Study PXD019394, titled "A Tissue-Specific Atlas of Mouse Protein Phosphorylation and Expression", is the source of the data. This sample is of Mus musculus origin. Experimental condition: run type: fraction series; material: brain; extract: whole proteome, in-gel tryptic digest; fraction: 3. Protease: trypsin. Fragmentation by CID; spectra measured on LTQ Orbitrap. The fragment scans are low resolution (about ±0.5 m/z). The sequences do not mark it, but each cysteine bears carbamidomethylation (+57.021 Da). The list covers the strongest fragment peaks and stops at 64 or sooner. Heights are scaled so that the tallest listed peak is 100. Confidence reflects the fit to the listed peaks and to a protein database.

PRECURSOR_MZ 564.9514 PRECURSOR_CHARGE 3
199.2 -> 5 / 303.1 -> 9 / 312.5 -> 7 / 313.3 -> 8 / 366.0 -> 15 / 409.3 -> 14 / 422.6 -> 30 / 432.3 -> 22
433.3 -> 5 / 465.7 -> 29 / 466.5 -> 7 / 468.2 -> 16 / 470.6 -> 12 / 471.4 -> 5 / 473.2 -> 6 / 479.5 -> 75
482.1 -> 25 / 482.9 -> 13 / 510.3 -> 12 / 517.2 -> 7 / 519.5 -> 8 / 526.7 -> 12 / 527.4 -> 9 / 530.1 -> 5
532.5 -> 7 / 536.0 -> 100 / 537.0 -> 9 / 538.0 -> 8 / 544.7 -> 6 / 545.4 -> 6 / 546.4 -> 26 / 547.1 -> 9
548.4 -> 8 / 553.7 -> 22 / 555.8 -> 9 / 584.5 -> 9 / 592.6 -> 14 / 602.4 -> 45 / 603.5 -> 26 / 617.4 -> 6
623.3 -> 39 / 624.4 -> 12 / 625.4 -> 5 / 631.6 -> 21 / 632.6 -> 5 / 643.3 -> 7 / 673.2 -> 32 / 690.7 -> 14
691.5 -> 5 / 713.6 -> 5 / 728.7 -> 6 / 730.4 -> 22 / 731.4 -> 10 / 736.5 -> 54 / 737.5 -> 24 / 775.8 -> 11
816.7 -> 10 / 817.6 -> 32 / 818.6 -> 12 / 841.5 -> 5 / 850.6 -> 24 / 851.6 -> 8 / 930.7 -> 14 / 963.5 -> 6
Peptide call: GYECILNIQGIEQR
Probability: 99%
Modified residues: only the fixed ones
Explained intensity: 51%
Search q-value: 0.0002
Precursor neutral mass: 1691.832 Da
Stretches of unproven order: G1-C4, E12-R14
Peak labels:
y9++: 536.0
y8++: 479.5
b6: 736.5
y5: 602.4
b5: 623.3
y7++: 422.6
b9++: 546.4
b6 isotope: 737.5
y6: 730.4
y3: 432.3
b11++: 631.6
y6++: 366.0
y10++: 592.6
b4: 510.3
b5 isotope: 624.4
y6 isotope: 731.4
b8: 963.5
y4: 545.4
y3 isotope: 433.3